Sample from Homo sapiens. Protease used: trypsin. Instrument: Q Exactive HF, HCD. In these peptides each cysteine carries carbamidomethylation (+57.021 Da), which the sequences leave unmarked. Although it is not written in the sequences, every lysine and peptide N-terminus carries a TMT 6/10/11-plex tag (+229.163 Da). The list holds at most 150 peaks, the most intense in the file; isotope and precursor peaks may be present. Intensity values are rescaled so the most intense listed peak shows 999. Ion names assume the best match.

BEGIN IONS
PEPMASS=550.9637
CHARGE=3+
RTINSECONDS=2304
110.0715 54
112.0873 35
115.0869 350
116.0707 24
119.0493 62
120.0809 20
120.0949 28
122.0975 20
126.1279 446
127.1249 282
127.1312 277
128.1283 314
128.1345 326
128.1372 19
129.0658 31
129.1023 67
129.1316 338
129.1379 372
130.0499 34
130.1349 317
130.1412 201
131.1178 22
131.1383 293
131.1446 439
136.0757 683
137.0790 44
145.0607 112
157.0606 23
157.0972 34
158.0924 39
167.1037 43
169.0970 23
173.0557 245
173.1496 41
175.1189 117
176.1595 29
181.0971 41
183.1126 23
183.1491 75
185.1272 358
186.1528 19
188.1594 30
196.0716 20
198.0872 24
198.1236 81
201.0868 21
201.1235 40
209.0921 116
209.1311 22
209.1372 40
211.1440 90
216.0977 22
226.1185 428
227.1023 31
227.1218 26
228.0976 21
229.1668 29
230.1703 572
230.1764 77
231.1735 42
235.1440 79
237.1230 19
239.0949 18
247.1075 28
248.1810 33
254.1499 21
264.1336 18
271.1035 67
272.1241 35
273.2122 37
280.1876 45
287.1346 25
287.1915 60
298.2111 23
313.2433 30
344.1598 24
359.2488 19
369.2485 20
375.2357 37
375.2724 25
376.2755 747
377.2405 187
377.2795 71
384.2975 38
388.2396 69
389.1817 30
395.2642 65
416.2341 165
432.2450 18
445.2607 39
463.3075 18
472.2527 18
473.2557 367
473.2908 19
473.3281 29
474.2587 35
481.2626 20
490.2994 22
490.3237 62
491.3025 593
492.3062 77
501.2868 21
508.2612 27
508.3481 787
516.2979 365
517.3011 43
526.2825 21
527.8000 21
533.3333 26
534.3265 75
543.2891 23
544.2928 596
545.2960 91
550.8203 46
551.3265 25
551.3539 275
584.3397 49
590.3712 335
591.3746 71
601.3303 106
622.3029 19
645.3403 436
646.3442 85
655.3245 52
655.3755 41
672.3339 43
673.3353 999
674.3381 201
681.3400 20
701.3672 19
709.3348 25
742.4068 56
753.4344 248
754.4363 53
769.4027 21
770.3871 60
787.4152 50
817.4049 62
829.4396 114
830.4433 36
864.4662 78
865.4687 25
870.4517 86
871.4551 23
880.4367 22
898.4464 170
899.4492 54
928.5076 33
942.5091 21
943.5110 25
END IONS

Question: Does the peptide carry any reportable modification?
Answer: No, there is none to report.

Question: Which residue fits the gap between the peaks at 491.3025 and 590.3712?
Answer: The separation is 99.0687, consistent with valine (V) at residue mass 99.0684.

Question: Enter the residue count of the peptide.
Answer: 11 residues long.

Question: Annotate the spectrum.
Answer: 376.2755 -> y1 +K, 491.3025 -> y2 +D, 590.3712 -> y3 +V, 753.4344 -> y4 +Y, 287.1915 -> b1 +G, 416.2341 -> b2 +E, 473.2557 -> b3 +G, 544.2928 -> b4 +A, 673.3353 -> b5 +E, 770.3871 -> b6 +P, 898.4464 -> b7 +Q, 359.2488 -> y1-NH3, 473.2908 -> y2-H2O, 864.4662 -> y5-NH3, 432.2450 -> y5-H2O 2+, 481.2626 -> y6-NH3 2+, 526.2825 -> b4-H2O, 655.3245 -> b5-H2O, 880.4367 -> b7-H2O, 388.2396 -> a2, 445.2607 -> a3, 516.2979 -> a4, 645.3403 -> a5, 870.4517 -> a7, 129.0658 -> int(GA), 198.1236 -> int(PQ-CO), 201.0868 -> int(AE), 209.0921 -> int(EP-H2O), 226.1185 -> int(PQ), 227.1023 -> int(EP), 389.1817 -> int(PQY), 136.0757 -> imm(Y), 230.1703 -> intact tag, 126.1279 -> reporter, 127.1249 -> reporter, 127.1312 -> reporter, 128.1283 -> reporter, 128.1345 -> reporter, 128.1372 -> reporter, 129.1316 -> reporter, 129.1379 -> reporter, 130.1349 -> reporter, 130.1412 -> reporter, 131.1383 -> reporter, 131.1446 -> reporter, 137.0790 -> imm(Y) M+1, 227.1218 -> int(PQ) M+1, 231.1735 -> intact tag M+1, 377.2795 -> y1 M+1, 474.2587 -> b3 M+1, 492.3062 -> y2 M+1, 517.3011 -> a4 M+1, 545.2960 -> b4 M+1, 591.3746 -> y3 M+1, 646.3442 -> a5 M+1, 674.3381 -> b5 M+1, 754.4363 -> y4 M+1, 865.4687 -> y5-NH3 M+1, 871.4551 -> a7 M+1, 899.4492 -> b7 M+1

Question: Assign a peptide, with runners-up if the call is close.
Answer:
  GEGAEPQYVDK, confident, 99%

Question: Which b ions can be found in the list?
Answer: b1, b2, b3, b4, b5, b6 and b7.

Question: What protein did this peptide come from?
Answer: Fructosamine-3-kinase (FN3K, Q9H479), residues 132 to 142.

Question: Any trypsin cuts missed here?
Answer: No.

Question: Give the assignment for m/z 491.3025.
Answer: m/z 491.3025 is assigned as y2, that is, the last 2 residues (DK), charge 1+.